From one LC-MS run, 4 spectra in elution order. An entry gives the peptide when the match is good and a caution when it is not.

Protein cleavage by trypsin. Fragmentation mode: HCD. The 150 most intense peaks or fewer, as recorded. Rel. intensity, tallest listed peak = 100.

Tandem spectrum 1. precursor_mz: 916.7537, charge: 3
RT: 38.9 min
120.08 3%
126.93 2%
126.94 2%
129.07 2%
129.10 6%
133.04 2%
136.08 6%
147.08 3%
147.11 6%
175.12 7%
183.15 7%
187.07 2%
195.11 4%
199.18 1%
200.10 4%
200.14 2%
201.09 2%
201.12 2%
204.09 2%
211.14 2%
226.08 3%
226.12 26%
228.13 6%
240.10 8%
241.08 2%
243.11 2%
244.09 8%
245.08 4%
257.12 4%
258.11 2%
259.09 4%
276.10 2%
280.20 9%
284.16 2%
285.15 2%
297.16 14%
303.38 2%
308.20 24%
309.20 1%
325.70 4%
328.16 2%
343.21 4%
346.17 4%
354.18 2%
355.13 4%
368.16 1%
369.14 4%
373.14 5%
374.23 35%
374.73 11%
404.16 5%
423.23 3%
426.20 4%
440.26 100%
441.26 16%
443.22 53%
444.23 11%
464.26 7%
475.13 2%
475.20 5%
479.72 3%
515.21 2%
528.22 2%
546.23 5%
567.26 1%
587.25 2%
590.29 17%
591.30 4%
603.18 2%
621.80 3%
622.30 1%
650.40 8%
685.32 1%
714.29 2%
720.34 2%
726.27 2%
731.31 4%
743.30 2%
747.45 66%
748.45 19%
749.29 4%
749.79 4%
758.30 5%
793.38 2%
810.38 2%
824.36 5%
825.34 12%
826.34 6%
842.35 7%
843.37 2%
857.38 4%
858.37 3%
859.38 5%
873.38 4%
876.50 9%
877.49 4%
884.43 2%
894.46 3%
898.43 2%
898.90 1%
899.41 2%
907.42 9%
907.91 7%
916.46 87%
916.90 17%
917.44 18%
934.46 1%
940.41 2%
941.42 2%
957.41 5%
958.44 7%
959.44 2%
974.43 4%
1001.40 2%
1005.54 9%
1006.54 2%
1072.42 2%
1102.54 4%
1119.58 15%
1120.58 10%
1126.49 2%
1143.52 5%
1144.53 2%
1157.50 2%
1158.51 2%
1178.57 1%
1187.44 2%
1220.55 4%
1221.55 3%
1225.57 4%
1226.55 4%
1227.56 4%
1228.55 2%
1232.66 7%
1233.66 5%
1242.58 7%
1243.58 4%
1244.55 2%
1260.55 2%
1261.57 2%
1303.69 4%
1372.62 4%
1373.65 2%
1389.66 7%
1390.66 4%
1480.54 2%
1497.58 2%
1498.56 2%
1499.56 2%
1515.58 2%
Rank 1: QQEEGGNVDDDEQALNEEPPIPPAR with an M+1 precursor, probability 99%
Molecular formula: C113H175N33O47 | Matched intensity: 48% | Neutral mass: 2747.239 Da (M+1 peak)
Peak identities: 440.26: y4, 747.45: y7, 374.23: y7²⁺, 308.20: int(PPI), 748.45: y7 13C, 441.26: y4 13C, 1119.58: y10, 825.34: b8-NH3, 374.73: y7²⁺ 13C, 1120.58: y10 13C, 876.50: y8, 1005.54: y9, 240.10: b2-NH3, 650.40: y6, 244.09: int(NE), 175.12: y1, 183.15: int(PI-CO), 1232.66: y11, 842.35: b8, 228.13: int(LN), 826.34: b8-NH3 13C, 373.14: int(DEQ), 1233.66: y11 13C, 824.36: b8-H2O, 1102.54: y10-NH3, 355.13: int(DEQ-H2O), 325.70: y6²⁺, 369.14: b3-NH3, 200.10: int(QA), 245.08: int(DE), 257.12: b2, 1303.69: y12, 195.11: int(PP), 343.21: y3, 259.09: int(EE), 423.23: y4-NH3, 226.08: int(NE-H2O), 1515.58: b14, 726.27: b7-NH3, 743.30: b7, 241.08: int(EE-H2O), 1187.44: b11, 1498.56: b14-NH3, 1006.54: y9 13C, 258.11: int(QE), 328.16: int(GGNV), 200.14: int(LN-CO), 1072.42: b10, 211.14: int(PI), 1497.58: b14-H2O, 515.21: b4, 1499.56: b14-NH3 13C, 187.07: int(EG), 475.13: int(DDDE), 309.20: int(PPI) 13C, 368.16: b3-H2O

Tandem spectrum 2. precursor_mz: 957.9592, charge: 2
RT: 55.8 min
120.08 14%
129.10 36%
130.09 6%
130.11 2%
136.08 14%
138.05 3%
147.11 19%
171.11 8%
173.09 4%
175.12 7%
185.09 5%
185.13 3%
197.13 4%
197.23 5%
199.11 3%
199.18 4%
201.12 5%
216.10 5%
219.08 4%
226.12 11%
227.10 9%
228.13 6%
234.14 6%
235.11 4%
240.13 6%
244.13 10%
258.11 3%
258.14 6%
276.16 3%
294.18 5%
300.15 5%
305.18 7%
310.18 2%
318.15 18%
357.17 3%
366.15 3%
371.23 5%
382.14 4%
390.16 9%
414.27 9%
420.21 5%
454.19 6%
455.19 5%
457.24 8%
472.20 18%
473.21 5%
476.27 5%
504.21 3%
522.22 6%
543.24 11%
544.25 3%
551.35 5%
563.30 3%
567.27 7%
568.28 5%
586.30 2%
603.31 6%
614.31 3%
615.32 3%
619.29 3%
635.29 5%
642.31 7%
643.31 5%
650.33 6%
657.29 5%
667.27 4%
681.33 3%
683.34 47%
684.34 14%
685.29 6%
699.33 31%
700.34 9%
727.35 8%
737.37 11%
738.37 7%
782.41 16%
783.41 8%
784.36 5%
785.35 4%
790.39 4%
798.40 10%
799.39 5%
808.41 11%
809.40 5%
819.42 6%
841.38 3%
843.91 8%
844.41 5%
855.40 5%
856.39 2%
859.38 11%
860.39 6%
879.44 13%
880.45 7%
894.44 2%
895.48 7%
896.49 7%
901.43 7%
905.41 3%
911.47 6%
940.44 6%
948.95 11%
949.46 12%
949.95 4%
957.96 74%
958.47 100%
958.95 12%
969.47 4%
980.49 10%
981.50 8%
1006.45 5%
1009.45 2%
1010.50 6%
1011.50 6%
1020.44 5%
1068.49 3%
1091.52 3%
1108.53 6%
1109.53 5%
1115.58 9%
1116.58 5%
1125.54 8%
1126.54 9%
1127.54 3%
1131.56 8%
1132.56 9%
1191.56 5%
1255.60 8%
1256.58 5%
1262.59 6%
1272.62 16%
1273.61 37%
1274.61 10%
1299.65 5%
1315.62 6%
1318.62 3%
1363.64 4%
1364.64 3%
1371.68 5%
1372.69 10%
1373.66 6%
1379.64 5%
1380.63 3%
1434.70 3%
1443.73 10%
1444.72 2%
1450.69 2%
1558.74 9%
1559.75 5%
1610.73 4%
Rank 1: VAM[Oxidation]YATM[Oxidation]GYIVPEYFK, probability 75%
Neutral mass: 1913.904 Da
Peak identities: 683.34: y5, 129.10: y1-H2O, 147.11: y1, 318.15: b3, 782.41: y6, 136.08: imm(Y), 684.34: y5 13C, 120.08: imm(F), 949.46: prec-H2O²⁺ 13C, 948.95: prec-H2O²⁺, 1115.58: y9, 390.16: int(PEY), 783.41: y6 13C, 457.24: y3, 171.11: b2, 130.09: y1-NH3, 799.39: y13²⁺, 294.18: y2, 1116.58: y9 13C, 635.29: b6-H2O, 790.39: y13-H2O²⁺, 382.14: int(AM[Oxidation]Y), 1434.70: y12, 130.11: y1-H2O 13C

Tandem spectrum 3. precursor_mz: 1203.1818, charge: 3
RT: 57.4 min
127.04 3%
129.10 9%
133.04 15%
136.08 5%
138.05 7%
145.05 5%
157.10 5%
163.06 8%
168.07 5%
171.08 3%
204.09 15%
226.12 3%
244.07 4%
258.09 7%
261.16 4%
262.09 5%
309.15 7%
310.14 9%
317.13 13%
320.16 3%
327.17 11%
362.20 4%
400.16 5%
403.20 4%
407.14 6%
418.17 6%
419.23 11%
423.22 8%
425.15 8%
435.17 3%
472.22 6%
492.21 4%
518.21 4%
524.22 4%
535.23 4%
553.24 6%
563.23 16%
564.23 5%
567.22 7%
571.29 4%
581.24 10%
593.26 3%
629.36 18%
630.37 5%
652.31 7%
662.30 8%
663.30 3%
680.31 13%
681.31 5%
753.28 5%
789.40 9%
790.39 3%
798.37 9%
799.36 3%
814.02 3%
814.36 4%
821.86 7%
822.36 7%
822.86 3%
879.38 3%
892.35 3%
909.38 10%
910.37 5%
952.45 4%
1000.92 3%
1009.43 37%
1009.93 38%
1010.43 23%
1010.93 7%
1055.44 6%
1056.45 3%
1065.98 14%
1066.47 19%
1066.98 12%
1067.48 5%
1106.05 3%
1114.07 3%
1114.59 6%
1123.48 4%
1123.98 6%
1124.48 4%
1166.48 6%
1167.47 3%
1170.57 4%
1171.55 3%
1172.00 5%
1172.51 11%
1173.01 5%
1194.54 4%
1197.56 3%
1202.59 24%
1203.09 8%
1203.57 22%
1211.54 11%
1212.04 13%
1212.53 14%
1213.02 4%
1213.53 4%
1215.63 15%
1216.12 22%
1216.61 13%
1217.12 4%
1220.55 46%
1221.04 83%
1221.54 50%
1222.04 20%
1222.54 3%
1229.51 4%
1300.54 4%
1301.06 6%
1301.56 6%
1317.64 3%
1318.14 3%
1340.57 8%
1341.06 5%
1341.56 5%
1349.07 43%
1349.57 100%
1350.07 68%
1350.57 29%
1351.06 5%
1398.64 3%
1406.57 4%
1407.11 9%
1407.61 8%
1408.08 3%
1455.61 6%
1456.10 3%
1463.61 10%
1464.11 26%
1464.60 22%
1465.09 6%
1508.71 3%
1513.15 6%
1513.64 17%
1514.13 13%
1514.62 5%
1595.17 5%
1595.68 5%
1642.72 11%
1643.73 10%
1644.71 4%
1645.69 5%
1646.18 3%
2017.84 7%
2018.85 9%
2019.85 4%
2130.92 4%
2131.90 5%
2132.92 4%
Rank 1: GVC[Carbamidomethyl]TYVN[Deamidated]DPC[Carbamidomethyl]PPDIPYDC[Carbamidomethyl]RDQMYC[Carbamidomethyl]PLGTNK with an M+1 precursor, probability 65% or GVC[Carbamidomethyl]TYVNDPC[Carbamidomethyl]PPDIPYDC[Carbamidomethyl]RDQMYC[Carbamidomethyl]PLGTNK with an M+2 precursor, probability 25%
The 1 Da shift has two readings: isotope or deamidation.
Neutral mass: 3606.524 Da (M+1 peak)
Peak identities for the leading candidate: 1349.57: y22²⁺ 13C, 1221.04: y20²⁺ 13C, 1350.07: y22²⁺ 13C2, 1221.54: y20²⁺ 13C2, 1220.55: y20²⁺, 1349.07: y22²⁺, 1009.93: y16²⁺ 13C, 1009.43: y16²⁺, 1350.57: y22²⁺ 13C3, 1464.11: y24²⁺, 1010.43: y16²⁺ 13C2, 1464.60: y24²⁺ 13C, 1222.04: y20²⁺ 13C3, 1066.47: y17²⁺ 13C, 629.36: y6, 1513.64: y25²⁺, 563.23: b5-H2O, 133.04: imm(C(cam)), 1065.98: y17²⁺, 1212.53: y10 13C, 1514.13: y25²⁺ 13C, 680.31: b6, 317.13: b3, 1066.98: y17²⁺ 13C2, 1642.72: y13, 1211.54: y10, 419.23: y4, 1643.73: y13 13C, 581.24: b5, 2018.85: y16 13C, 310.14: int(PPD), 789.40: y7, 129.10: a2, 662.30: b6-H2O, 423.22: int(PPDI), 425.15: int(C[Carbamidomethyl]TY), 1340.57: y22-NH3²⁺, 567.22: int(PC[Carbamidomethyl]PPD), 258.09: int(PC[Carbamidomethyl]), 2017.84: y16, 822.36: y13²⁺ 13C, 1010.93: y16²⁺ 13C3, 821.86: y13²⁺, 1123.98: y18²⁺ 13C, 553.24: a5, 1455.61: y24-NH3²⁺, 407.14: int(C[Carbamidomethyl]TY-H2O), 418.17: b4, 564.23: b5-H2O 13C, 1595.68: y26²⁺ 13C, 400.16: b4-H2O, 1645.69: y27²⁺, 1067.48: y17²⁺ 13C3, 136.08: imm(Y), 262.09: int(C[Carbamidomethyl]T), 157.10: b2, 630.37: y6 13C, 1172.00: y19²⁺, 1595.17: y26²⁺, 2131.90: y17 13C, 681.31: b6 13C, 1406.57: y23²⁺, 524.22: int(VC[Carbamidomethyl]TY), 2019.85: y16 13C2, 1300.54: y21²⁺, 1124.48: y18²⁺ 13C2, 362.20: y3, 952.45: y8, 1194.54: y10-NH3, 244.07: int(C[Carbamidomethyl]T-H2O), 2130.92: y17, 1123.48: y18²⁺, 261.16: y2, 2132.92: y17 13C2, 1213.53: y10 13C2, 879.38: y14²⁺, 892.35: b8-H2O, 663.30: b6-H2O 13C, 1000.92: y16-NH3²⁺, 1646.18: y27²⁺ 13C, 822.86: y13²⁺ 13C2

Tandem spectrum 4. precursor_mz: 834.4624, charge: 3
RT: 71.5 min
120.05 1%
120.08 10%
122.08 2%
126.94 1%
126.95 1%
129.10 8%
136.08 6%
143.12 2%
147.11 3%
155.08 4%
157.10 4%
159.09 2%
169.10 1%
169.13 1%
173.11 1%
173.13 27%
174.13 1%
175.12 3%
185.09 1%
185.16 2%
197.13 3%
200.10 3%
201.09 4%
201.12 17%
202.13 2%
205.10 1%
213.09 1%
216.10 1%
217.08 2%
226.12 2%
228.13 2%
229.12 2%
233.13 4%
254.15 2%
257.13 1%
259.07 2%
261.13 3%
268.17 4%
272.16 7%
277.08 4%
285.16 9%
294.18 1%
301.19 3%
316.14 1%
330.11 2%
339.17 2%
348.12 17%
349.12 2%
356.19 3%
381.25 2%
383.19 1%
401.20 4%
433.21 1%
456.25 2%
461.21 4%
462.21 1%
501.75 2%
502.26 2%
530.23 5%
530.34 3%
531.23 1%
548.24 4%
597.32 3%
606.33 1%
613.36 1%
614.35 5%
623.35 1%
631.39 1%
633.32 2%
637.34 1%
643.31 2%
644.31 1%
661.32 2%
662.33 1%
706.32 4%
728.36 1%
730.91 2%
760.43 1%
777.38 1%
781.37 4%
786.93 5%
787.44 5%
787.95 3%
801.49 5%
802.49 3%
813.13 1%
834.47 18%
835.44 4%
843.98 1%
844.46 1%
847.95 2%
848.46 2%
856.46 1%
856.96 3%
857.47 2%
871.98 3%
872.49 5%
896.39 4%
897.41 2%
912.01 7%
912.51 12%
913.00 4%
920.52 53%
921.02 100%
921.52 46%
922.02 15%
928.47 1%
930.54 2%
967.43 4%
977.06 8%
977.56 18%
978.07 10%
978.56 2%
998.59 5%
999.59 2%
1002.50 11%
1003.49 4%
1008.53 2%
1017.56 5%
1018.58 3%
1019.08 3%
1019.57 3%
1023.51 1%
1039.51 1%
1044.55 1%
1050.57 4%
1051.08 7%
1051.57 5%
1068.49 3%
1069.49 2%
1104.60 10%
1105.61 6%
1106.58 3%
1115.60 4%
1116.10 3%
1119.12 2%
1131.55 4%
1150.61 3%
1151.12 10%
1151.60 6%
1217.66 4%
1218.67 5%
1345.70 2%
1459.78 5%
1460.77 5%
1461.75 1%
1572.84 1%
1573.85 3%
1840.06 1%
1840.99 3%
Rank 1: SIAEM[Oxidation]LPGILNQLSSEGLTNLRK with an M+1 precursor, probability 90%
Molecular formula: C107H186N30O36S | Matched intensity: 65% | Neutral mass: 2500.365 Da (M+1 peak)
Peak identities: 921.02: y17²⁺ 13C, 920.52: y17²⁺, 921.52: y17²⁺ 13C2, 173.13: a2, 977.56: b10-CH4SO, 201.12: b2, 348.12: int(AEM[Oxidation]), 922.02: y17²⁺ 13C3, 912.51: y8-H2O, 1104.60: y10, 1151.12: y21²⁺ 13C, 129.10: y1-H2O, 977.06: y18²⁺, 912.01: y17-NH3²⁺, 272.16: b3, 1105.61: y10 13C, 1459.78: y13, 530.23: b5-H2O, 1017.56: y9, 787.44: y14²⁺ 13C, 786.93: y14²⁺, 1460.77: y13 13C, 801.49: y7, 872.49: y16²⁺ 13C, 268.17: int(LPG), 548.24: b5, 1050.57: y19²⁺, 401.20: b4, 461.21: int(IAEM[Oxidation]), 1019.08: y19-CH4SO²⁺ 13C, 802.49: y7 13C, 147.11: y1, 1150.61: y21²⁺, 1573.85: y14 13C, 356.19: int(LNQ), 1106.58: y20-NH3²⁺, 871.98: y16²⁺, 1019.57: y19-CH4SO²⁺ 13C2, 530.34: y4, 597.32: b6-CH4SO, 787.95: y14²⁺ 13C2, 1018.58: y19-CH4SO²⁺, 930.54: y8, 349.12: int(AEM[Oxidation]) 13C, 381.25: int(LPGI), 661.32: b6, 254.15: b3-H2O, 978.56: b10-CH4SO 13C, 330.11: int(AEM[Oxidation]-H2O), 202.13: b2 13C, 643.31: b6-H2O, 631.39: y5, 623.35: int(PGILNQ), 662.33: b6 13C, 1572.84: y14, 928.47: b9, 1840.06: y17, 531.23: b5-H2O 13C, 462.21: int(IAEM[Oxidation]) 13C, 383.19: b4-H2O, 174.13: a2 13C